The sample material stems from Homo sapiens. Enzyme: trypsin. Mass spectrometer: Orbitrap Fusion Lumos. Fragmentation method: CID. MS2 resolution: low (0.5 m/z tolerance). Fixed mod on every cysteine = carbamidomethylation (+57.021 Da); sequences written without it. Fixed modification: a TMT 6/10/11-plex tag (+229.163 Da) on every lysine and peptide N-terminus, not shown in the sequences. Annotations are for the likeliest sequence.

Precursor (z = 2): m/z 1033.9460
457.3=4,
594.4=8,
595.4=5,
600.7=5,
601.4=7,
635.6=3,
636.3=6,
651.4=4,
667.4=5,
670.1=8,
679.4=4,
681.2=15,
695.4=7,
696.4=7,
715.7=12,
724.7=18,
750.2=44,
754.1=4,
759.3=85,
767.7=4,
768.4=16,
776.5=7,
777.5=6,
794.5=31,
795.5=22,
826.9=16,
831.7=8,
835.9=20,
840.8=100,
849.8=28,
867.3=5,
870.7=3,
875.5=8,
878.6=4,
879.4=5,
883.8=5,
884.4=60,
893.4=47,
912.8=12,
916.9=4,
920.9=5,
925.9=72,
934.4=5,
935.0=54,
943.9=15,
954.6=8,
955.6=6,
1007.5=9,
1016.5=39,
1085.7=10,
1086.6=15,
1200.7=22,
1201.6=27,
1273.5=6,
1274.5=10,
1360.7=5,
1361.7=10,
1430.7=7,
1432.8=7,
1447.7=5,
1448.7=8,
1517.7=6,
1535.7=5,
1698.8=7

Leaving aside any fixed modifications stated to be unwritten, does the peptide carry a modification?
No, nothing to report.

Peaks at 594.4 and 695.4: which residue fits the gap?
Gap of 101.0 observed, consistent with residue mass 101.0 for threonine (T).

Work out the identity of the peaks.
867.3  y7
1273.5  y10 +CMD
457.3  b2 +VQ
594.4  b3 +H
695.4  b4 +T
794.5  b5 +V
954.6  b6 +C
1085.7  b7 +M
1200.7  b8 +D
1360.7  b9 +C
681.2  b9^2+
1447.7  b10 +S
724.7  b10^2+
849.8  b12^2+ +SY
776.5  b5-H2O
1430.7  b10-NH3
1517.7  b11-NH3
667.4  a4
955.6  b6 isotope

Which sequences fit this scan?
VQHTVCMDCSSYSTY (99%)